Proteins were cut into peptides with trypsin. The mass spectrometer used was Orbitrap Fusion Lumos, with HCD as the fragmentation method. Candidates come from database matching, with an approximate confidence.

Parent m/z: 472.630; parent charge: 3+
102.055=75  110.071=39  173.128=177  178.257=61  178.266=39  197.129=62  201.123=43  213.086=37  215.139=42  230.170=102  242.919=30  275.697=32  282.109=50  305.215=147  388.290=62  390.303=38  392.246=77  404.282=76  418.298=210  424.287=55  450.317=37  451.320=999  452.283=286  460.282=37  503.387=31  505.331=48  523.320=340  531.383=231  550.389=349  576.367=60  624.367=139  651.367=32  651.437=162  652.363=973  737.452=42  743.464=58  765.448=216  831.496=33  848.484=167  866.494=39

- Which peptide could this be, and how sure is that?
  1) [TMTpro]-FAELTVK[TMTpro] (prob. 98%)

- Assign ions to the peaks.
  y1 at 451.320; y2 at 550.389; y2(2+) at 275.697; y3 at 651.437; b1 at 452.283; b2 at 523.320; b3 at 652.363; b4 at 765.448; b5 at 866.494; b5-H2O at 848.484; a1 at 424.287; a3 at 624.367; a4 at 737.452; internal TV-CO at 173.128; internal LT-H2O at 197.129; internal TV at 201.123; internal LT at 215.139; immonium E at 102.055; cleaved tag at 305.215

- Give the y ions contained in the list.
  y1, y2 and y3.